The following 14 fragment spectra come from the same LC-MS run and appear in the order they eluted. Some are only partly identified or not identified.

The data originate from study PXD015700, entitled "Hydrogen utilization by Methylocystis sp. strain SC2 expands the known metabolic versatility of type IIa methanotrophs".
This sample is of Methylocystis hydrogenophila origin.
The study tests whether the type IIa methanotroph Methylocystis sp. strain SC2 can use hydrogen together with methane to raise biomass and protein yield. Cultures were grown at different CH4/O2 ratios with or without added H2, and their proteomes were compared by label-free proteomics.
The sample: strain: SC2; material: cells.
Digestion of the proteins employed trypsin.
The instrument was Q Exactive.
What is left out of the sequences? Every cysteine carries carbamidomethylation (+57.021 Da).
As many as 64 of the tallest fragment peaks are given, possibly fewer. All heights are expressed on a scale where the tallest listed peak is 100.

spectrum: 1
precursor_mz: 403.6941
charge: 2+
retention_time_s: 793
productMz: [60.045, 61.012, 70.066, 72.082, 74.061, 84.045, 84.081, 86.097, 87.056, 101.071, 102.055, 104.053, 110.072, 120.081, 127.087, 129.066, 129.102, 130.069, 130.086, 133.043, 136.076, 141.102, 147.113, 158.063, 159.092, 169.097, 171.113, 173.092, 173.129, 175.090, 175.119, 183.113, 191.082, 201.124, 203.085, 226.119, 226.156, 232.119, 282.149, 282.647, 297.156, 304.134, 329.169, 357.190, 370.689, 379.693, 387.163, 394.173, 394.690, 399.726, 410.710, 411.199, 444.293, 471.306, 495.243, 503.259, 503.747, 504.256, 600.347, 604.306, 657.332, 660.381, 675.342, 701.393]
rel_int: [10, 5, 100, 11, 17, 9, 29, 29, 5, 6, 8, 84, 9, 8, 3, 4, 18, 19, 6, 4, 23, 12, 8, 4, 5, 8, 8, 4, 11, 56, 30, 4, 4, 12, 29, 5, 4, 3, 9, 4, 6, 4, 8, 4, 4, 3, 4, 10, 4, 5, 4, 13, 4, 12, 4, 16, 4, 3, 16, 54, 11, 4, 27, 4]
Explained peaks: 175.119 y1, 503.259 y4, 604.306 y5, 675.342 y6, 203.085 b2, 304.134 b3, 357.190 y3-17, 657.332 y6-18, 329.169 y6-18^2+, 175.090 a2, 394.690 precursor-18^2+, 74.061 imm. T, 84.045 imm. E-18, 101.071 imm. Q, 102.055 imm. E, 104.053 imm. M
Assignment: MATEAQR (tentative)
Observed mass: 805.374 Da

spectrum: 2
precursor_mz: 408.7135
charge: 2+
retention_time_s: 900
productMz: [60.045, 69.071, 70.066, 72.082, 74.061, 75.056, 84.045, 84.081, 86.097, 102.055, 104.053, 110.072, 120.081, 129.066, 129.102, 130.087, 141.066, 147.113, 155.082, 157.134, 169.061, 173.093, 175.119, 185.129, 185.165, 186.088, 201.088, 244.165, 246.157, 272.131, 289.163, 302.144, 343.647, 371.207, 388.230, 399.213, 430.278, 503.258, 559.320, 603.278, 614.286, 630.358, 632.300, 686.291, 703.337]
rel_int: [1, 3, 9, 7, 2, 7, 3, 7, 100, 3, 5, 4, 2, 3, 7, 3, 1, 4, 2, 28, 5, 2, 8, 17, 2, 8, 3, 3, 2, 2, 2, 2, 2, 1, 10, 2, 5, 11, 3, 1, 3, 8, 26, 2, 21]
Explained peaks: 175.119 y1, 289.163 y2, 388.230 y3, 503.258 y4, 632.300 y5, 703.337 y6, 185.129 b2, 371.207 y3-17, 614.286 y5-18, 157.134 a2, 173.093 internal AE-28, 201.088 internal AE, 72.082 imm. V, 84.045 imm. E-18, 86.097 imm. L/I, 102.055 imm. E
Assignment: IAEDVNR (confident)
Observed mass: 815.412 Da

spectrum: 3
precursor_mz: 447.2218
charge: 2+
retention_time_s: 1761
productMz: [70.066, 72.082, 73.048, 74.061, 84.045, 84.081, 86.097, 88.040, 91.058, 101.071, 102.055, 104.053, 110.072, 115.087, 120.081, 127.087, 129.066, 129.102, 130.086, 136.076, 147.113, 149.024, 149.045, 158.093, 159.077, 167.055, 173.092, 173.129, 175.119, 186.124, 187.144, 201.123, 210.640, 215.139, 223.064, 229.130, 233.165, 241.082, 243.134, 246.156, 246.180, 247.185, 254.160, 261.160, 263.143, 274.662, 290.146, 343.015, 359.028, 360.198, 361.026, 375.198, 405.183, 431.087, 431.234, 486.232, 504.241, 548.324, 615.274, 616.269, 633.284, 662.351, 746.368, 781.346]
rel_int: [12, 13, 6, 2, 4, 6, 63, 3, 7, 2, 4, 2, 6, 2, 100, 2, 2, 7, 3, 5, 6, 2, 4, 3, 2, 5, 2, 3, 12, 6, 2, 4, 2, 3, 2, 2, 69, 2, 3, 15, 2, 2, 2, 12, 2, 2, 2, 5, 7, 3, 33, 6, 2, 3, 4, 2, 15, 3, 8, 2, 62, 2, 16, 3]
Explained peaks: no ion series assigned
Assignment: unassigned
Observed mass: 892.429 Da

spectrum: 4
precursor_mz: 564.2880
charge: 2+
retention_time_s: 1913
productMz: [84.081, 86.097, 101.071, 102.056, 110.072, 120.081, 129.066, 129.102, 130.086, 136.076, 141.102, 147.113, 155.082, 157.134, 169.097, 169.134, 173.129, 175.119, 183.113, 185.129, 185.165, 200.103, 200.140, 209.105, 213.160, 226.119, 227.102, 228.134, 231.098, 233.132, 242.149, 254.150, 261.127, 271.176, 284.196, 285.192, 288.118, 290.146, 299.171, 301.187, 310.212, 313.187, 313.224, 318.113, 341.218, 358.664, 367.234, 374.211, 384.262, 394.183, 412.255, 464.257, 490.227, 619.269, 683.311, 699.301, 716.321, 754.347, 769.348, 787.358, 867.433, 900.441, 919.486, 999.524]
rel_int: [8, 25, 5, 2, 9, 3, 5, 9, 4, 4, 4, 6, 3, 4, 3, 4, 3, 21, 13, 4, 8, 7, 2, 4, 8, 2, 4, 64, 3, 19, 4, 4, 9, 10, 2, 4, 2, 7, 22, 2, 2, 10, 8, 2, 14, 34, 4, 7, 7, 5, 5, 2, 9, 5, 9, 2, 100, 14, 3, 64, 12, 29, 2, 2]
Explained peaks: no ion series assigned
Assignment: unassigned
Observed mass: 1126.561 Da

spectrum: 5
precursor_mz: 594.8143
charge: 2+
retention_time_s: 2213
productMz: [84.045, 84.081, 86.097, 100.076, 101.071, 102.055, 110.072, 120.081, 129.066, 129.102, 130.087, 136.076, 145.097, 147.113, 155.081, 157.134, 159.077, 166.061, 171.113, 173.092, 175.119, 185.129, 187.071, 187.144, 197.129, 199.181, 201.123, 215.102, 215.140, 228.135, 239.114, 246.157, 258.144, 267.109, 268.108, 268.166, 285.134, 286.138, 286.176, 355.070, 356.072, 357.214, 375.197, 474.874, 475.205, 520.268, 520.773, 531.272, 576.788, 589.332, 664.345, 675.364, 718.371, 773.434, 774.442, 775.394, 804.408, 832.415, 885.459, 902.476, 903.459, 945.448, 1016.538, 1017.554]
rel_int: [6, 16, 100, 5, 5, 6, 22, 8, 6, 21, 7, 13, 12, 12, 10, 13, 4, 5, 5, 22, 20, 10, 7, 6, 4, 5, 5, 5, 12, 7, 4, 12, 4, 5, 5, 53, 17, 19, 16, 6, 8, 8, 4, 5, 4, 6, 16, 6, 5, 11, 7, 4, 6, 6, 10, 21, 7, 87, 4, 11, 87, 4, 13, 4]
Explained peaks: 147.113 y1, 903.459 y8, 1016.538 y9, 173.092 b2, 286.176 b3, 129.102 y1-18, 130.087 y1-17, 155.081 b2-18, 268.166 b3-18, 145.097 a2, 84.045 imm. E-18, 84.081 imm. K-17, 86.097 imm. L/I, 102.055 imm. E
Assignment: ATLSPEETRGK (tentative)
Observed mass: 1187.614 Da

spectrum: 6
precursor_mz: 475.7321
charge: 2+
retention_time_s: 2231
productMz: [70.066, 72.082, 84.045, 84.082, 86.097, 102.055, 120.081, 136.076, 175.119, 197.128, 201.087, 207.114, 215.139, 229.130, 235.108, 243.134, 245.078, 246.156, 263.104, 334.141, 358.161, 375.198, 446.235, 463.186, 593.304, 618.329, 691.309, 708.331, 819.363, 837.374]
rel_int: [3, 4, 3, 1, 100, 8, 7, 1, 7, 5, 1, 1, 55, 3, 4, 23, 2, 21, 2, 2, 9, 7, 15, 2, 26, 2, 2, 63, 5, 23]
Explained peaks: no ion series assigned
Assignment: unassigned
Observed mass: 949.450 Da

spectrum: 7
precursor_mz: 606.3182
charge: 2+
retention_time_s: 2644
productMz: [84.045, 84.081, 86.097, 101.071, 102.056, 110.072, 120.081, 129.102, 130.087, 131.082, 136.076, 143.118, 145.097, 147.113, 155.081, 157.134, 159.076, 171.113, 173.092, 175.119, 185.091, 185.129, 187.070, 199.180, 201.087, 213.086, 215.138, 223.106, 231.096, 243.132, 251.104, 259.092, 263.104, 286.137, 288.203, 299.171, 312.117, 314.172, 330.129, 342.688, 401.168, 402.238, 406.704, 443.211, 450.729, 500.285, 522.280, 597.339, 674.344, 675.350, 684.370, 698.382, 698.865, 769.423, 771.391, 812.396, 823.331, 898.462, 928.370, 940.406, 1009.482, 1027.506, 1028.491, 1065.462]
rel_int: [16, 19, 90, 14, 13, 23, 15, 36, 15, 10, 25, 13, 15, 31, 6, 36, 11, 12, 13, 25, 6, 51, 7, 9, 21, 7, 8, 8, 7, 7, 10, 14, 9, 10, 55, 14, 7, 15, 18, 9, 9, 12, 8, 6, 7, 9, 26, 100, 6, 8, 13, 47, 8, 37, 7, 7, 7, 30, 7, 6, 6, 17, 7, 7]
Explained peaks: 147.113 y1, 769.423 y6, 898.462 y7, 1027.506 y8, 185.129 b2, 314.172 b3, 443.211 b4, 129.102 y1-18, 130.087 y1-17, 1009.482 y8-18, 157.134 a2, 84.045 imm. E-18, 84.081 imm. K-17, 86.097 imm. L/I, 101.071 imm. Q, 102.056 imm. E, 120.081 imm. F
Assignment: ALEELQFFSK (tentative)
Observed mass: 1210.622 Da

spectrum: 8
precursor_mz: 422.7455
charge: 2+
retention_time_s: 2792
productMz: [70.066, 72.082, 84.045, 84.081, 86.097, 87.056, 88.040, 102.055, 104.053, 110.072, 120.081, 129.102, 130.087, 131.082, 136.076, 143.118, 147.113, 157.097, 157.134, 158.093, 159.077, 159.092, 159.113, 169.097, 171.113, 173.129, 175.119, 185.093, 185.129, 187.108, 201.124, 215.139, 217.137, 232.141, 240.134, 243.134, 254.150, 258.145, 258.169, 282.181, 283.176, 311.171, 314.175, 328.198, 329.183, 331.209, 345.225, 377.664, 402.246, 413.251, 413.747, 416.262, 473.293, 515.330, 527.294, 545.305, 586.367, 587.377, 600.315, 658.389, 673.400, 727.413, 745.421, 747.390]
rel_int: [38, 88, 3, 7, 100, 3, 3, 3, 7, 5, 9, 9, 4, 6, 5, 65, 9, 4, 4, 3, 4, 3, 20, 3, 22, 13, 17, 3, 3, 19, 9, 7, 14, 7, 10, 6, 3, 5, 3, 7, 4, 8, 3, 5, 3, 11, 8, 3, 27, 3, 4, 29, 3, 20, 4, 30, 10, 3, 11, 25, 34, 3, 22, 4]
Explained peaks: 175.119 y1, 232.141 y2, 345.225 y3, 416.262 y4, 545.305 y5, 658.389 y6, 745.421 y7, 187.108 b2, 158.093 y1-17, 328.198 y3-17, 527.294 y5-18, 727.413 y7-18, 169.097 b2-18, 282.181 b3-18, 159.113 a2, 413.747 precursor-18^2+, 157.134 internal AI-28, 173.129 internal SL-28, 185.129 internal AI, 201.124 internal SL, 215.139 internal LE-28, 243.134 internal LE, 72.082 imm. V, 84.045 imm. E-18, 86.097 imm. L/I, 102.055 imm. E
Assignment: VSLEAIGR (confident)
Observed mass: 843.476 Da
Probable co-eluting peptide: GLSAIAGVR (2+), giving 171.113 b2, 258.145 b3, 329.183 b4, 331.209 y3, 402.246 y4, 515.330 y5, 586.367 y6, 673.400 y7

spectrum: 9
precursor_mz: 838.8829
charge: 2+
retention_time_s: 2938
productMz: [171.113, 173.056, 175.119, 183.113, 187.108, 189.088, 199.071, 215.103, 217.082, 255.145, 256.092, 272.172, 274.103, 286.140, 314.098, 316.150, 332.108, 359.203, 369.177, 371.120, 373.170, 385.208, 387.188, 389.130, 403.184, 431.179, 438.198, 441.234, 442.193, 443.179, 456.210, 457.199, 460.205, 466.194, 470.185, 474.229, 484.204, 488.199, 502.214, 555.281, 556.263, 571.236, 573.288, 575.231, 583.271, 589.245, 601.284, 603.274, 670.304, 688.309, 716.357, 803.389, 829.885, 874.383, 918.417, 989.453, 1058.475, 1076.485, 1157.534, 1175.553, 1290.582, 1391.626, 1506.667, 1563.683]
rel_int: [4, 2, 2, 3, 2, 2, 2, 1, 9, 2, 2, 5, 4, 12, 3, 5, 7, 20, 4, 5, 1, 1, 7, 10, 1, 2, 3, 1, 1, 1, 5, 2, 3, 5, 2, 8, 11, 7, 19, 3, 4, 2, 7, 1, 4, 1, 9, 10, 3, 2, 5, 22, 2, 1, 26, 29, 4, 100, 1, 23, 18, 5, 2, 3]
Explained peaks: no ion series assigned
Assignment: unidentified
Observed mass: 1675.751 Da

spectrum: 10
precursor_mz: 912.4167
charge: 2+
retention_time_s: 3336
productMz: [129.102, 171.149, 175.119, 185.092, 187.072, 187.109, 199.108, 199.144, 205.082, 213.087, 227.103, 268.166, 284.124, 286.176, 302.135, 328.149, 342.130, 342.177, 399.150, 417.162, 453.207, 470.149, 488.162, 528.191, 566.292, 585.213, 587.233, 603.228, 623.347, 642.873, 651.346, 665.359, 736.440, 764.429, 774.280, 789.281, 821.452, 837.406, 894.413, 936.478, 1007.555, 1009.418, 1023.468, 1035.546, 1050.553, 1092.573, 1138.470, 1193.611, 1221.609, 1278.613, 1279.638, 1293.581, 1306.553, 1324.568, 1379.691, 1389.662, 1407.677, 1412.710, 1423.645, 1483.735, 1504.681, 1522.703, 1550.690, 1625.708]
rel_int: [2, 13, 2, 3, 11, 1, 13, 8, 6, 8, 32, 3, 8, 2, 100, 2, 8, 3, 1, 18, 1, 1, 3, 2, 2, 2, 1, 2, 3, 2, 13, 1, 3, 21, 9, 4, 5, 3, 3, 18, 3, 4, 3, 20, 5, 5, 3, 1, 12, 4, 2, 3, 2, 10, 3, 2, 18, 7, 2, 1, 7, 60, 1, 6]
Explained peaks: no ion series assigned
Assignment: no peptide assigned
Observed mass: 1822.819 Da

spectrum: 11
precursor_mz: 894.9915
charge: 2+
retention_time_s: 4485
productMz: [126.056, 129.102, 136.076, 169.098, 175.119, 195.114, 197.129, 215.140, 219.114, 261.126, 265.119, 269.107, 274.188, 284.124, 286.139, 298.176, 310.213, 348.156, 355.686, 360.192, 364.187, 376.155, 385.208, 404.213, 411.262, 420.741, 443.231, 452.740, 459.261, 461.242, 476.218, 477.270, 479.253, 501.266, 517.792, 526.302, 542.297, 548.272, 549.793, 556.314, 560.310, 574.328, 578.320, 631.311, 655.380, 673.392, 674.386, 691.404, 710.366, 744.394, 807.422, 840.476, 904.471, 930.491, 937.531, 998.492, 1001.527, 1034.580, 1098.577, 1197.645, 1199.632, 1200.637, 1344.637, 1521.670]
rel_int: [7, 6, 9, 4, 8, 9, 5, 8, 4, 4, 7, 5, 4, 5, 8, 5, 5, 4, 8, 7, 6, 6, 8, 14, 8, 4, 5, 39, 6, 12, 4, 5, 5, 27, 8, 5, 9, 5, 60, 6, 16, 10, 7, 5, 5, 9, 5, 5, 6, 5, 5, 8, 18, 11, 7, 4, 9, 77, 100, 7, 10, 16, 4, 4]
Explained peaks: no ion series assigned
Assignment: not identified
Observed mass: 1787.968 Da

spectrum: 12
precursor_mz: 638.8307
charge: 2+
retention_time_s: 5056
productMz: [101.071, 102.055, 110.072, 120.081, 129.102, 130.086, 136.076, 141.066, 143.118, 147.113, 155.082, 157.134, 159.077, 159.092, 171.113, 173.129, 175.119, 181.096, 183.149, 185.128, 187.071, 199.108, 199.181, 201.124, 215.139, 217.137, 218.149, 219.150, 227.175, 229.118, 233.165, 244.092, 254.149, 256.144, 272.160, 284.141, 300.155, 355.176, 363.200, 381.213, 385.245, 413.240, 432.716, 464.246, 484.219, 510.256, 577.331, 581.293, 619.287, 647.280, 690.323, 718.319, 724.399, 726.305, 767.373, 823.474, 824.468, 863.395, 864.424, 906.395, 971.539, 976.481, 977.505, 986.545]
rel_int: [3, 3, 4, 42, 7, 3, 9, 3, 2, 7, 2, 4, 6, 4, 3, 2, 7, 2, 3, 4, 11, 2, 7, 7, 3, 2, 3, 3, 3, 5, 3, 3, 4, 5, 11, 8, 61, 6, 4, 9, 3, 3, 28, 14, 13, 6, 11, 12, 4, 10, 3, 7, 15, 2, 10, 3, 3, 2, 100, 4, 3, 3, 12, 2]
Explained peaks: no ion series assigned
Assignment: unassigned
Observed mass: 1275.647 Da

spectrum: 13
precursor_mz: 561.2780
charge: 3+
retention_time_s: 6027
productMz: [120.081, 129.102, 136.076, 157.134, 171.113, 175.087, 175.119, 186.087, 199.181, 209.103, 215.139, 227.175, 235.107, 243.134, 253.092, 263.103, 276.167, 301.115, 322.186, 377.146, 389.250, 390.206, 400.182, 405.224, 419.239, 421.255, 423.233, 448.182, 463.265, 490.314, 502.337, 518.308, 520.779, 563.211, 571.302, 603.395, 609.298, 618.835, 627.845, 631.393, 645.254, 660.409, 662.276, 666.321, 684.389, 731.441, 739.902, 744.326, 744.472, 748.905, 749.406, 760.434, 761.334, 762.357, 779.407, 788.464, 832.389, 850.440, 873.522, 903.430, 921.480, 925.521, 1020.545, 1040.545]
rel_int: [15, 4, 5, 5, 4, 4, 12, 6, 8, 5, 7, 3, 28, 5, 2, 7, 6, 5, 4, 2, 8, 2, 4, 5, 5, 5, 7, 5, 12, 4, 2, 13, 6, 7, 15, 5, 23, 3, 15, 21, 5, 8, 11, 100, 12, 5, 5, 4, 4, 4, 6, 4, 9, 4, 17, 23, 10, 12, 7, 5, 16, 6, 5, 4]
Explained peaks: no ion series assigned
Assignment: none found
Observed mass: 1680.812 Da
Seems to contain ions of: LPHAVLIELLTDHGAGTLITR (4+), giving 175.119 y1, 276.167 y2, 389.250 y3, 419.239 b4, 502.337 y4, 518.308 b5, 631.393 b6, 660.409 y6, 731.441 y7, 744.472 b7, 788.464 y8, 873.522 b8, 925.521 y9, 1040.545 y10

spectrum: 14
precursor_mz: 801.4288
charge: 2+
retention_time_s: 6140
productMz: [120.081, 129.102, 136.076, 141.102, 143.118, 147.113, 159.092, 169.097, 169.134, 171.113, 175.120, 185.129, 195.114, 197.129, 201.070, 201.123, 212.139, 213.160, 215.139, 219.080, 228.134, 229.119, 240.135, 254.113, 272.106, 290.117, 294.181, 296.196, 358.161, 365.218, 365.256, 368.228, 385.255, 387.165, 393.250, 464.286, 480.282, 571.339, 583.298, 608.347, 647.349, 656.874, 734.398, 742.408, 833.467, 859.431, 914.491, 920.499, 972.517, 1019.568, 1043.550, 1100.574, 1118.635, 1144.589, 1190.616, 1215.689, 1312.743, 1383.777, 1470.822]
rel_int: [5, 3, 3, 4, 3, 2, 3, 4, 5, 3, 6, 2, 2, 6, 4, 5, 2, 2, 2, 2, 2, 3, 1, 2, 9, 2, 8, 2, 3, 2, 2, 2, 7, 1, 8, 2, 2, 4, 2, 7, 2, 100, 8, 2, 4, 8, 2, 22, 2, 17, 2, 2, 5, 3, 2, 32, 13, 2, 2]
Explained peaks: no ion series assigned
Assignment: no confident match
Observed mass: 1600.843 Da